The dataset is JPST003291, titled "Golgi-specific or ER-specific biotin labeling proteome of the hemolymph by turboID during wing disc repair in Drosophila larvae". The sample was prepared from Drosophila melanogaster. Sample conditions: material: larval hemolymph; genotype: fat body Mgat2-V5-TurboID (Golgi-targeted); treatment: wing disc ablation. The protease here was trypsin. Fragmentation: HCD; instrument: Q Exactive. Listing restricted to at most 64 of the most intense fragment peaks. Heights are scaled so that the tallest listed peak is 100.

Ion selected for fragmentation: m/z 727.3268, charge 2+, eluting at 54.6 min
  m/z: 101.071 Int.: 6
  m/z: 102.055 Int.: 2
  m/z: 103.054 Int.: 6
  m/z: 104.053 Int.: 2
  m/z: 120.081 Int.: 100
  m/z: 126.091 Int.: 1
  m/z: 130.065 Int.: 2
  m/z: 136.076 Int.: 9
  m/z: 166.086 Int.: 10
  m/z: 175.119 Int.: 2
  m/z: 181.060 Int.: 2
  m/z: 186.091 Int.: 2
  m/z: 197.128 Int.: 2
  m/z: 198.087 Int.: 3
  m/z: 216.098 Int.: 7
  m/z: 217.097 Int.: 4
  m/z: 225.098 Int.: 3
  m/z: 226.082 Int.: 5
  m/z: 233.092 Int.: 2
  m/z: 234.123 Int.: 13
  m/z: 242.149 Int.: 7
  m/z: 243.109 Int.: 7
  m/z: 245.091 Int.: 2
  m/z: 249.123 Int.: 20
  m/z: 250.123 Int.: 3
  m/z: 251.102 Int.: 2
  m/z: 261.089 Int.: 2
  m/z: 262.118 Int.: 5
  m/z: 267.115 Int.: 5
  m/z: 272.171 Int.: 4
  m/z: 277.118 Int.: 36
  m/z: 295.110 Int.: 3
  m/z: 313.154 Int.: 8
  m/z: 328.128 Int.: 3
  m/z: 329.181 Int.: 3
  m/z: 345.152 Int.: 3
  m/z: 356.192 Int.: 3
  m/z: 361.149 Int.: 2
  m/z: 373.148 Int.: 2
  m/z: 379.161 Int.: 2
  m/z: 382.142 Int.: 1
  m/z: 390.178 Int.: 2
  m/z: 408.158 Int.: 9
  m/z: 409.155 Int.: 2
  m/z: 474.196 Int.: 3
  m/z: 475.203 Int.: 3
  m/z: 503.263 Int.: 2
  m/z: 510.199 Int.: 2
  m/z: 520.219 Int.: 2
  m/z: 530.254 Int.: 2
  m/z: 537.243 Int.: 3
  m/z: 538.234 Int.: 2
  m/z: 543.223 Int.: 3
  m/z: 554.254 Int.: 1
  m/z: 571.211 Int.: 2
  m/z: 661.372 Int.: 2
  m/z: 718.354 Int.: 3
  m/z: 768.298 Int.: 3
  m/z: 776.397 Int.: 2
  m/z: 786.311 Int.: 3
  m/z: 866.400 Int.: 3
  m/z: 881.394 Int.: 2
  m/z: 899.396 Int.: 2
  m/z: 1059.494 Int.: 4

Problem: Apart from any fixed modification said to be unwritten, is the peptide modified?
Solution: Negative.

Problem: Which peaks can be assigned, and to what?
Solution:
166.086 → y1+
313.154 → y2+
277.118 → b2+
408.158 → b3+
786.311 → b6+
899.396 → b7+
537.243 → y4-H2O+
866.400 → y7-NH3+
768.298 → b6-H2O+
249.123 → a2+
198.087 → internal-SQ-H2O
216.098 → internal-SQ
233.092 → internal-YS-H2O
234.123 → internal-NF-CO
242.149 → internal-QI
243.109 → internal-QN
251.102 → internal-YS
261.089 → internal-EM
262.118 → internal-NF
267.115 → internal-MY-CO
295.110 → internal-MY
329.181 → internal-SQI
356.192 → internal-IQN
361.149 → internal-YSQ-H2O
379.161 → internal-YSQ
382.142 → internal-MYS
390.178 → internal-QNF
503.263 → internal-IQNF
510.199 → internal-MYSQ
101.071 → imm Q
102.055 → imm E
104.053 → imm M
120.081 → imm F
136.076 → imm Y

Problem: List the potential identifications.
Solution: FEMYSQIQNFF
Estimated probability: 0.99
Other candidates: none in contention

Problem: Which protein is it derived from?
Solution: Larval serum protein 1 gamma chain (Lsp1gamma, P11997), residues 384 to 394.

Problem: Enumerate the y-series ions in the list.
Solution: y1 and y2.

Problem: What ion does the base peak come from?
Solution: m/z 120.081 corresponds to imm F, i.e. the immonium ion of phenylalanine.

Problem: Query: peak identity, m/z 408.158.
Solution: m/z 408.158 is b3+: the first 3 residues (FEM), charge 1+.